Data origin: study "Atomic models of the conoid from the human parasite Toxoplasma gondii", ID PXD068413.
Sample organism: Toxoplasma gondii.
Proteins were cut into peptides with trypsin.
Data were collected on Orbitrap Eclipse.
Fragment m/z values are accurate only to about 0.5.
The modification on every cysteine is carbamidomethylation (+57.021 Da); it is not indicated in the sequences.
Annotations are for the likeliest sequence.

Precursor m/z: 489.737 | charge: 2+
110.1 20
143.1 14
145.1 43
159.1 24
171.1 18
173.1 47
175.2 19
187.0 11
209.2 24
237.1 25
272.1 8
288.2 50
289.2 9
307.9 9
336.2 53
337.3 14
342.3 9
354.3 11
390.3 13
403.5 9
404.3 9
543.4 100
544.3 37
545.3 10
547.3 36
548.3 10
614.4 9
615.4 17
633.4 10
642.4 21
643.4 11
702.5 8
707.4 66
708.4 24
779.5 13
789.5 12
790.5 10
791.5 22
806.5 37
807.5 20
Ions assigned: 707.4 (y6), 288.2 (y2), 173.1 (b2), 145.1 (a2), 806.5 (y7), 547.3 (y5), 708.4 (y6 13C), 807.5 (y7 13C), 175.2 (y1), 354.3 (y6(2+)), 548.3 (y5 13C), 272.1 (b3)
Peptide call: TAVCGSDLR [very strong]
Elemental formula: C38H67N13O15S
Bond coverage: 5 of 8
Species: Toxoplasma gondii
Measured neutral mass: 977.459 Da
Residues whose order the peaks leave open: T1-A2, G5-D7